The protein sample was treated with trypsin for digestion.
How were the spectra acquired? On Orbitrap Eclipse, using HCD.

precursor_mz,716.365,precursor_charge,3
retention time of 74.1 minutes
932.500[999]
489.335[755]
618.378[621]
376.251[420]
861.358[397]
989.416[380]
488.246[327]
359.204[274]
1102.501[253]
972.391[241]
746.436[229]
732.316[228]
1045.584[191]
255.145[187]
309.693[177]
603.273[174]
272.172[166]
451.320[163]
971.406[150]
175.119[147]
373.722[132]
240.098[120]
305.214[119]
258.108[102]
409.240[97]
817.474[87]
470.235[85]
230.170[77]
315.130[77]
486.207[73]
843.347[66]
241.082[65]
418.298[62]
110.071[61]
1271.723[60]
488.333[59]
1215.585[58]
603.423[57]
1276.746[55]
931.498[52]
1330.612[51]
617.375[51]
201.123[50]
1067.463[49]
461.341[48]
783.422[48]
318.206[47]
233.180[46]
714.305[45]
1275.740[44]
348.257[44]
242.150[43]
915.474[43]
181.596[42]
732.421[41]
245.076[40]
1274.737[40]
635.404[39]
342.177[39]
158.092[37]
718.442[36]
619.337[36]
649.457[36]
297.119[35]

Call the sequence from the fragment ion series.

The precursor's neutral mass is 2146.073 Da, given m/z 716.365 and charge 3+.

The y series goes from the C-terminus, and its starting value is water plus a proton (19.018):
y1 175.119: +156.101 = R
y2 272.172: +97.053 = P
y3 359.204: +87.032 = S
y4 488.246: +129.042 = E
y5 603.273: +115.027 = D
y6 732.316: +129.043 = E
y7 861.358: +129.042 = E
y8 989.416: +128.058 = Q
y9 1102.501: +113.085 = L/I
y10 1215.585: +113.084 = L/I
y11 1330.612: +115.027 = D
From the last y ion to the intact peptide (MH+): 816.47 = a gap of unknown composition

b series, N-terminal residue first, counted from a proton (1.007):
b1 376.251: +375.244 = A with the terminal +304.21
b2 489.335: +113.084 = L/I
b3 618.378: +129.043 = E
b4 746.436: +128.058 = Q
b5 817.474: +71.038 = A
b6 932.500: +115.026 = D
b7 1045.584: +113.084 = L/I

matched_peptide = [+304.2071]-AIEQADLLQEEDESPR; calculated_mass = 2146.071 Da. These steps cannot tell L from I.

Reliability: near certain, 99%
Annotation:
158.092 y1-NH3+
175.119 y1+
240.098 int EQ-H2O
242.150 int LQ
245.076 int ED
255.145 y2-NH3+
258.108 int EQ
272.172 y2+
305.214 tag ion
315.130 int QAD
342.177 y3-NH3+
348.257 a1+
359.204 y3+
376.251 b1+
461.341 a2+
470.235 y4-H2O+
486.207 y8-H2O++
488.246 y4+
489.335 b2+
603.273 y5+
618.378 b3+
714.305 y6-H2O+
718.442 a4+
732.316 y6+
746.436 b4+
817.474 b5+
843.347 y7-H2O+
861.358 y7+
915.474 b6-NH3+
932.500 b6+
971.406 y8-H2O+
972.391 y8-NH3+
989.416 y8+
1045.584 b7+
1102.501 y9+
1215.585 y10+
1330.612 y11+